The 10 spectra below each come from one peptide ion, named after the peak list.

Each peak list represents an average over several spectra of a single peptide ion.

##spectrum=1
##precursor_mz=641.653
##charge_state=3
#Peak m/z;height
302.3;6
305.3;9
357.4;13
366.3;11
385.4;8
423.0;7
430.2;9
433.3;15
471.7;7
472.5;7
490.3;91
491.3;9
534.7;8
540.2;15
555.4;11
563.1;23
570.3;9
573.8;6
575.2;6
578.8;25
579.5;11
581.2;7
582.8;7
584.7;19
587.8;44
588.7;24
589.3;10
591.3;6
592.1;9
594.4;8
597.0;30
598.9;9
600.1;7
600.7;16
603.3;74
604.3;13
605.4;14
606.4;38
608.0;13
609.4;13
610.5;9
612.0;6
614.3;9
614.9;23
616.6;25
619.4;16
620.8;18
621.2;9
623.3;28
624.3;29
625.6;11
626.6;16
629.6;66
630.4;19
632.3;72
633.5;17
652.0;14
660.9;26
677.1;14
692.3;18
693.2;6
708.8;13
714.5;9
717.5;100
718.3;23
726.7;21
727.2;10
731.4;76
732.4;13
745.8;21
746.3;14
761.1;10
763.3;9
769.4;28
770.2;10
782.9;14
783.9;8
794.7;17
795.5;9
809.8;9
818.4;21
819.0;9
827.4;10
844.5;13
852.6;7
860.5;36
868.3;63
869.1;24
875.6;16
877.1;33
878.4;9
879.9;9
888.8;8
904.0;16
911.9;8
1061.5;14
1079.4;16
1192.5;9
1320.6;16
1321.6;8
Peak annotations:
- y3 +TGK, 305.3
- y4 +Q, 433.3
- y5 +G, 490.3
- y6 +I, 603.3
- y6²⁺, 302.3
- y7 +Q, 731.4
- y8 +L, 844.5
- y8²⁺, 423.0
- y11²⁺ +DNS, 581.2
- y12²⁺ +A, 616.6
- y14²⁺ +GY, 726.7
- y17²⁺ +VDS, 877.1
- b4, 385.4
- b7 +SGY, 692.3
- b8 +A, 763.3
- b9 +D, 878.4
- b11 +NS, 1079.4
- b11²⁺, 540.2
- b12 +L, 1192.5
- b12²⁺, 597.0
- b13 +Q, 1320.6
- b13²⁺, 660.9
- b14²⁺ +I, 717.5
- b15²⁺ +G, 745.8
- b16²⁺ +Q, 809.8
- b17²⁺ +T, 860.5
- b18²⁺ +G, 888.8
- b12-H2O²⁺, 587.8
- y16²⁺ or y8-NH3, 827.4
- y5 iso1, 491.3
- y6 iso1, 604.3
- b7 iso1, 693.2
- y7 iso1, 732.4
- b13 iso1, 1321.6
Matches:
  VAVDSGYADNSLQIGQTGK (confidence 0.99)
Protein match: Probable electron transfer flavoprotein subunit alpha, mitochondrial (SPAC27D7.06, P78790)

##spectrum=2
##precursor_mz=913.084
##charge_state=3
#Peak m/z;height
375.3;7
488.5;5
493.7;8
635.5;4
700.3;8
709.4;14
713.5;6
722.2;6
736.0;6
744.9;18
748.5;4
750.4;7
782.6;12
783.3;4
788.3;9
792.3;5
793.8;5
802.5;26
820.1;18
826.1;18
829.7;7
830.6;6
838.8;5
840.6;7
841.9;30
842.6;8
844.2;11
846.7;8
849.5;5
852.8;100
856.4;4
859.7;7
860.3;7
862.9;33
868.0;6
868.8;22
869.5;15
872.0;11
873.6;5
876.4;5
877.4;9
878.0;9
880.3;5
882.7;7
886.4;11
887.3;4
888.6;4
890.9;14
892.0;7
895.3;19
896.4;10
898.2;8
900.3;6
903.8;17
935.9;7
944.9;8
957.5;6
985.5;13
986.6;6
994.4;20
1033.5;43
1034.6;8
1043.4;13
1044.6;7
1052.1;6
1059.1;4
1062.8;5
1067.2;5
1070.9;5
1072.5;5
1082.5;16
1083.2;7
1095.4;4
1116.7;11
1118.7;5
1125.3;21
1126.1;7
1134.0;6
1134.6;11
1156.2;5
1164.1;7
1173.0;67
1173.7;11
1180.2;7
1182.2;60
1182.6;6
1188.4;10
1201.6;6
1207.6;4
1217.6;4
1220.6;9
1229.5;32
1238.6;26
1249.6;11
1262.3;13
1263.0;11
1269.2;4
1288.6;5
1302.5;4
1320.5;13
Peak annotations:
- y3 +LQD, 375.3
- y6 +DFI, 750.4
- y7 +V, 849.5
- y9 +PS, 1033.5
- y10 +T, 1134.6
- y11 +D, 1249.6
- y12 +A, 1320.5
- y22²⁺, 1269.2
- b8, 957.5
- b9 +D, 1072.5
- b10 +E, 1201.6
- b11 +S, 1288.6
- b12²⁺ +E, 709.4
- b13²⁺ +A, 744.9
- b14²⁺ +D, 802.5
- b15²⁺ +T, 852.8
- b17²⁺ +PS, 944.9
- b18²⁺ +V, 994.4
- b19²⁺ +D, 1052.1
- b21²⁺ +FI, 1182.2
- b22²⁺ +L, 1238.6
- b12-H2O²⁺, 700.3
- b18-H2O²⁺, 985.5
- b21-H2O²⁺, 1173.0
- b22-H2O²⁺, 1229.5
- b7 or b15-H2O²⁺, 844.2
- b20-H2O²⁺ or y10-H2O, 1116.7
- y9 iso1, 1034.6
Matches:
  TVYVEHDIDESEADTPSVDFILQD (confidence 0.99)
Protein match: Elongation factor 3 (tef3, O94489)

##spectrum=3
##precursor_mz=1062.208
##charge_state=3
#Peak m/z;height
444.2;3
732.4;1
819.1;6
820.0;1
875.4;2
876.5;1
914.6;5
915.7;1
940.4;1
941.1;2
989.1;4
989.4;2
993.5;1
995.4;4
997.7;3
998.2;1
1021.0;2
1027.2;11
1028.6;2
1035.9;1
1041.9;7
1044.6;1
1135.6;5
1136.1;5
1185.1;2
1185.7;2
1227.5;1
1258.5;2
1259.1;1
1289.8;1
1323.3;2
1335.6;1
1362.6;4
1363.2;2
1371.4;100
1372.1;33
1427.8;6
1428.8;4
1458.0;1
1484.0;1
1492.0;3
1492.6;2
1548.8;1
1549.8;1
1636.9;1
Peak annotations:
- y14, 1636.9
- y14²⁺, 819.1
- y15²⁺ +L, 875.4
- y17²⁺ +DE, 997.7
- y19²⁺ +LY, 1135.6
- y20²⁺ +V, 1185.1
- y23²⁺ +PQF, 1371.4
- y23³⁺, 914.6
- y24²⁺ +I, 1427.8
- y25²⁺ +Q, 1492.0
- b4, 444.2
- b13, 1548.8
- b13 iso1, 1549.8
Matches:
  TTQIPQFVLYDELPHLTNTQIAC(cam)TQPR (confidence 0.99)
Protein match: Probable pre-mRNA-splicing factor ATP-dependent RNA helicase prp43 (prp43, O42945)

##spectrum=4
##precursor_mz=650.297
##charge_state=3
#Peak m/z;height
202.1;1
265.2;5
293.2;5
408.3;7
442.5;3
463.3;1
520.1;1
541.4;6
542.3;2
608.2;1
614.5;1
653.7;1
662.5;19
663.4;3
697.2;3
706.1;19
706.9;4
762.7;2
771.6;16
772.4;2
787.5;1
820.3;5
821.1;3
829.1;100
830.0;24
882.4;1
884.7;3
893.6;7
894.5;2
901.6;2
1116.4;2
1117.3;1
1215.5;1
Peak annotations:
- y4, 442.5
- y5 +V, 541.4
- y7 +MD, 787.5
- y8 +N, 901.6
- y12²⁺, 662.5
- y13²⁺ +S, 706.1
- y14²⁺ +M, 771.6
- y15²⁺ +D, 829.1
- b2 +YE, 293.2
- b3 +D, 408.3
- y14-H2O²⁺, 762.7
- a2, 265.2
- y5 iso1, 542.3
Matches:
  YEDMSPSTHNMDVPVVK (confidence 0.99)

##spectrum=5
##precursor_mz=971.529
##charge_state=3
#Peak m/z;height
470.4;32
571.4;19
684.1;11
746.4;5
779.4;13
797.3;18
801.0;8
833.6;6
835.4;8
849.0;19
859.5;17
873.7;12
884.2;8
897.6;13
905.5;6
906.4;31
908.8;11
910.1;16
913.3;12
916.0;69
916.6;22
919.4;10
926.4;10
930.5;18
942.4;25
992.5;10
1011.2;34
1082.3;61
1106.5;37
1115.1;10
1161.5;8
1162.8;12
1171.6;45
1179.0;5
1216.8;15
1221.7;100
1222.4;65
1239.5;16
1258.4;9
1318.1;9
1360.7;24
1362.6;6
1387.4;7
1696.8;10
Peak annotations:
- y4, 470.4
- y12, 1216.8
- y18²⁺, 916.0
- y22²⁺, 1115.1
- b7, 797.3
- b16, 1696.8
- b16²⁺, 849.0
- b22²⁺, 1106.5
- b24²⁺ +MT, 1222.4
- y9-H2O, 897.6
- b7-H2O, 779.4
- b13-NH3, 1362.6
- y5 or b5, 571.4
- b23²⁺ or y23²⁺, 1171.6
Matches:
  TQDLLLLDVAPLSM(ox)GIETAGGVMTPLIK (confidence 0.90)
Protein match: Probable heat shock protein ssa2 (ssa2, O59855)

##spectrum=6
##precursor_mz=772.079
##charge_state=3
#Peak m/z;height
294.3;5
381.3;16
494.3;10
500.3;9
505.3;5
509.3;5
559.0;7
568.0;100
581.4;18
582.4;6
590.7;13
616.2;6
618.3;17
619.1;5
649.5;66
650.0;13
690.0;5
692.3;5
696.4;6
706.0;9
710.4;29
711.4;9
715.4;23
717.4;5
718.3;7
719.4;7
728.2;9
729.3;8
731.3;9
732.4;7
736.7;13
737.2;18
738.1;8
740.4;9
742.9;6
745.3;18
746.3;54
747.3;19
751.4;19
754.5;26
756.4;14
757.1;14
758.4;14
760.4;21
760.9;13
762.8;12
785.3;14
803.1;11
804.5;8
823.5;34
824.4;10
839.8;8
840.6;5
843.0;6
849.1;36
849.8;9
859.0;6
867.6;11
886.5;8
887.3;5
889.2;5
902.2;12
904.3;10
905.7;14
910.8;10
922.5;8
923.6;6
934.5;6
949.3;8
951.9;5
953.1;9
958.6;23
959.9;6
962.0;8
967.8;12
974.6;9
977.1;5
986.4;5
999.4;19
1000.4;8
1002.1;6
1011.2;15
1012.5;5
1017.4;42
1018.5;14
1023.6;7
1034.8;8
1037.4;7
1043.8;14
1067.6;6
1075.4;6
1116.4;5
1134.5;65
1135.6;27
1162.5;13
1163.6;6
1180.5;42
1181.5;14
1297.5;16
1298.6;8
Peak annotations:
- y2 +FK, 294.3
- y3 +S, 381.3
- y4 +I, 494.3
- y5 +S, 581.4
- y6 +E, 710.4
- y7 +I, 823.5
- y8 +V, 922.5
- y9 +D, 1037.4
- y10 +P, 1134.5
- y10²⁺, 568.0
- y11 +Y, 1297.5
- y11²⁺, 649.5
- y12²⁺ +L, 706.0
- y13²⁺ +T, 756.4
- y15²⁺ +QG, 849.1
- y16²⁺ +L, 905.7
- y17²⁺ +L, 962.0
- y18²⁺ +Y, 1043.8
- b4, 505.3
- b5 +L, 618.3
- b9, 1017.4
- b10 +Y, 1180.5
- b10²⁺, 590.7
- b14²⁺, 803.1
- b15²⁺ +E, 867.6
- b16²⁺ +S, 910.8
- b17²⁺ +I, 967.8
- b18²⁺ +S, 1011.2
- y6-H2O, 692.3
- b9-H2O, 999.4
- b10-H2O, 1162.5
- b17-H2O²⁺, 958.6
- b6 or b13²⁺, 746.3
- b7-H2O or y14²⁺, 785.3
- b8 or y8-H2O, 904.3
- y5 iso1, 582.4
- y6 iso1, 711.4
- y7 iso1, 824.4
- b9-H2O iso1, 1000.4
- b9 iso1, 1018.5
- y10 iso1, 1135.6
- b10-H2O iso1, 1163.6
- b10 iso1, 1181.5
- y11 iso1, 1298.6
Matches:
  VEYLLQGTLYPDVIESISFK (confidence 0.99)
Protein match: GMP synthase [glutamine-hydrolyzing] (gua2, Q9P772)

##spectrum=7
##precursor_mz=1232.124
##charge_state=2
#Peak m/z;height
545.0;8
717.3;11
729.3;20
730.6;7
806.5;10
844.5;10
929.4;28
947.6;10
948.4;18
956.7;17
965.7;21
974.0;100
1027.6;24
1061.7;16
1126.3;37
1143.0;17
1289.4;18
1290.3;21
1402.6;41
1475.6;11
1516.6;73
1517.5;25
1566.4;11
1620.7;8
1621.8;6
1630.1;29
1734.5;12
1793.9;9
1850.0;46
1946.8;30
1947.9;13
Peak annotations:
- y6, 729.3
- y8 +LN, 956.7
- y9 +A, 1027.6
- y11 +M(ox)D, 1289.4
- y12 +L, 1402.6
- y13 +N, 1516.6
- y14 +I, 1630.1
- y16 +GY, 1850.0
- y17 +P, 1946.8
- y17²⁺, 974.0
- y20²⁺ +C(cam)GS, 1126.3
- b9, 947.6
- b10 +N, 1061.7
- b15, 1620.7
- b9-H2O, 929.4
- a17, 1793.9
- a8 or y14-H2O²⁺, 806.5
- y13 iso1, 1517.5
- b15 iso1, 1621.8
- y17 iso1, 1947.9
Matches:
  VLC(cam)GSPGYINLM(ox)DALNSWPLVK (confidence 0.99)
Protein match: Bifunctional purine biosynthesis protein ade10 (ade10, O74928)

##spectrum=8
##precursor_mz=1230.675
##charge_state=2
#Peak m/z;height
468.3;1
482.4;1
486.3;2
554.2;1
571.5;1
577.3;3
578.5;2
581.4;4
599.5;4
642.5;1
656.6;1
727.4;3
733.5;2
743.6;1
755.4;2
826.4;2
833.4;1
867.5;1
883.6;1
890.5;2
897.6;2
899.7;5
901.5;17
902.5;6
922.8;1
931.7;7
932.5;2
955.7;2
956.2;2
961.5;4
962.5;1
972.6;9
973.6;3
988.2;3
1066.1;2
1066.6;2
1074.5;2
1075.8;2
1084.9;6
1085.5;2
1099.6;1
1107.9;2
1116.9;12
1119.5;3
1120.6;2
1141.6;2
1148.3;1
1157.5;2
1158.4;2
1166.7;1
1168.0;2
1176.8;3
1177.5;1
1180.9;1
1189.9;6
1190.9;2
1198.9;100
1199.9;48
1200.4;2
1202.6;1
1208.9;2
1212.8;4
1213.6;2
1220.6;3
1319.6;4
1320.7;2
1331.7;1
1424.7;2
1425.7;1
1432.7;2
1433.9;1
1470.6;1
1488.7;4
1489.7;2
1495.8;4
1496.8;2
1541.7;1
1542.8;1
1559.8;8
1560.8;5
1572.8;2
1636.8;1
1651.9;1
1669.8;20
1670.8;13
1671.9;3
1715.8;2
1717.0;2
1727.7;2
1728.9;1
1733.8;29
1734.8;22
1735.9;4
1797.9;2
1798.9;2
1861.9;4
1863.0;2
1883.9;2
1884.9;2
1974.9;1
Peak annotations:
- y5, 577.3
- y7 +GV, 733.5
- y9 +PA, 901.5
- y10 +A, 972.6
- y11 +F, 1119.5
- y12 +T, 1220.6
- y13 +V, 1319.6
- y14 +I, 1432.7
- y17 +PGM(ox), 1733.8
- y18 +K, 1861.9
- y19²⁺ +I, 988.2
- y22²⁺ +TGV, 1116.9
- b5, 486.3
- b7 +IK, 727.4
- b14, 1488.7
- b15 +A, 1559.8
- b19, 1883.9
- y17-H2O, 1715.8
- b6-H2O, 581.4
- y9 iso1, 902.5
- y10 iso1, 973.6
- y11 iso1, 1120.6
- y13 iso1, 1320.7
- b14 iso1, 1489.7
- b15 iso1, 1560.8
- y17-H2O iso1, 1717.0
- y17 iso1, 1734.8
- y18 iso1, 1863.0
- b19 iso1, 1884.9
Matches:
  VETGVIKPGM(ox)IVTFAPAGVTTEVK (confidence 0.99)

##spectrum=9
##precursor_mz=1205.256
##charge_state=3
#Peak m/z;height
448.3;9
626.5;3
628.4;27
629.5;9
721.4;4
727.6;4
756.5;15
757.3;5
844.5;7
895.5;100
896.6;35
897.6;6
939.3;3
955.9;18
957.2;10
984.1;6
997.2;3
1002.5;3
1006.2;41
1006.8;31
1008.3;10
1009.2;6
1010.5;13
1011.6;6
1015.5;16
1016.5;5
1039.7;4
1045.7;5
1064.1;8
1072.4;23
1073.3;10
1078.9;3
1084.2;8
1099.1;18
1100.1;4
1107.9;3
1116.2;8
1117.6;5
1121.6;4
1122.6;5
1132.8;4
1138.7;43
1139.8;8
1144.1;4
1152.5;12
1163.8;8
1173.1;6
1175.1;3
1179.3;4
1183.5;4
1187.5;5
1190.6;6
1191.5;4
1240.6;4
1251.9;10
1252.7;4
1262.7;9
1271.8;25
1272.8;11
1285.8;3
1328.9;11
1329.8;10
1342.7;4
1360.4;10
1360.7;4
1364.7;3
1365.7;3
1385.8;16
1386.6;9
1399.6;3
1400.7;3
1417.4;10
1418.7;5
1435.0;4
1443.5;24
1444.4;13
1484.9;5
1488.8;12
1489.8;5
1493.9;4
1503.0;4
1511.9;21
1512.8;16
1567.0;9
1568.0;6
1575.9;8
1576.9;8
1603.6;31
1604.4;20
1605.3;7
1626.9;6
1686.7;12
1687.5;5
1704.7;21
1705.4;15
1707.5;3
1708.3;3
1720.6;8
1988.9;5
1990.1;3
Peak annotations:
- y5, 628.4
- y8 +PAV, 895.5
- y8²⁺, 448.3
- y9 +D, 1010.5
- y10 +Q, 1138.7
- y11 +L, 1251.9
- y11²⁺, 626.5
- y12 +I, 1364.7
- y13²⁺ +F, 756.5
- y14 +D, 1626.9
- y17²⁺ +PSV, 955.9
- y18²⁺ +T, 1006.2
- y20²⁺ +AD, 1099.1
- y21²⁺ +E, 1163.8
- y23²⁺ +ES, 1271.8
- y24²⁺ +D, 1328.9
- y25²⁺ +I, 1385.8
- y26²⁺ +D, 1443.5
- y27³⁺ +H, 1008.3
- y29³⁺ +VE, 1084.2
- y30²⁺ +Y, 1707.5
- b7, 844.5
- b9 +ID, 1072.4
- b12 +ESE, 1417.4
- b13 +A, 1488.8
- b14 +D, 1603.6
- b15 +T, 1704.7
- b24²⁺, 1360.4
- b31²⁺, 1720.6
- y10-NH3, 1121.6
- y23-H2O²⁺, 1262.7
- b10-H2O, 1183.5
- b15-H2O, 1686.7
- y13 or y27²⁺, 1511.9
- y5 iso1, 629.5
- y8 iso1, 896.6
- y9 iso1, 1011.6
- b9 iso1, 1073.3
- y10 iso1, 1139.8
- y12 iso1, 1365.7
- b13 iso1, 1489.8
- b14 iso1, 1604.4
- b15-H2O iso1, 1687.5
Matches:
  TVYVEHDIDESEADTPSVDFILQDPAVPIKDR (confidence 0.99)
Protein match: Elongation factor 3 (tef3, O94489)

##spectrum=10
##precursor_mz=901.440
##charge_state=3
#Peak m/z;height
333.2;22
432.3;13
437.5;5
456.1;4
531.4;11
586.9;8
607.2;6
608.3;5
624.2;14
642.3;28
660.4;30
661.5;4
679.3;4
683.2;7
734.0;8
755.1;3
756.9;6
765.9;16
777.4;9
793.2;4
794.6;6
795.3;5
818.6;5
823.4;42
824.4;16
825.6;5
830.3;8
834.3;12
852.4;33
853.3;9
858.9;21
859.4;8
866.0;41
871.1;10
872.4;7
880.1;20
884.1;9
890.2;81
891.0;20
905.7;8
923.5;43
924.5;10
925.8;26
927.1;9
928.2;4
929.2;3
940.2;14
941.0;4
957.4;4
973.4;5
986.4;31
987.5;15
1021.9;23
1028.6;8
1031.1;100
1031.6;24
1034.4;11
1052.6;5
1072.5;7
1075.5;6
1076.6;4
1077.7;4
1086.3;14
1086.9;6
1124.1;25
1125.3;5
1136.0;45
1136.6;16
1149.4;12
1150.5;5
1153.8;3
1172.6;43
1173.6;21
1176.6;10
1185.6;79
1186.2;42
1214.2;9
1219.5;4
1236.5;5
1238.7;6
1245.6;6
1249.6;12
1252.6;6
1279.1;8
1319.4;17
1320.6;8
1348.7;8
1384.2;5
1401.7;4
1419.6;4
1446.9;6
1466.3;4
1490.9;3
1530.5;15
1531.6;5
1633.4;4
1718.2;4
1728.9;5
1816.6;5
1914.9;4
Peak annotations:
- y3 +GEK, 333.2
- y4 +V, 432.3
- y5 +V, 531.4
- y6 +E, 660.4
- y7 +Y, 823.4
- y8 +Y, 986.4
- y9 +W, 1172.6
- y9²⁺, 586.9
- y10 +M(ox), 1319.4
- y11²⁺ +F, 734.0
- y12²⁺ +S, 777.4
- y14²⁺ +PE, 890.2
- y15²⁺ +A, 925.8
- y17²⁺ +PI, 1031.1
- y19²⁺ +GE, 1124.1
- y22²⁺ +GSV, 1245.6
- b5, 456.1
- b7 +GE, 642.3
- b9 +PI, 852.4
- b10 +A, 923.5
- b12 +PE, 1149.4
- b15 +SFM(ox), 1530.5
- b15²⁺, 765.9
- b16²⁺ +W, 858.9
- b20²⁺, 1136.0
- b21²⁺ +V, 1185.6
- b22²⁺ +G, 1214.2
- b7-H2O, 624.2
- b15-H2O²⁺, 756.9
- b21-H2O²⁺, 1176.6
- b18²⁺ or y17-H2O²⁺, 1021.9
- b19²⁺ or y18-H2O²⁺, 1086.3
- y6 iso1, 661.5
- y7 iso1, 824.4
- b9 iso1, 853.3
- b10 iso1, 924.5
- y8 iso1, 987.5
- b12 iso1, 1150.5
- y10 iso1, 1320.6
- b15 iso1, 1531.6
Matches:
  VLGSVGEPIAPESFM(ox)WYYEVVGEK (confidence 0.99)
Protein match: Probable acetyl-coenzyme A synthetase (SPCC191.02c, P78773)

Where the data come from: Taxonomy: Schizosaccharomyces pombe. Fragmentation mode: CID. Low-resolution MS/MS; allow 0.5 m/z on fragment masses.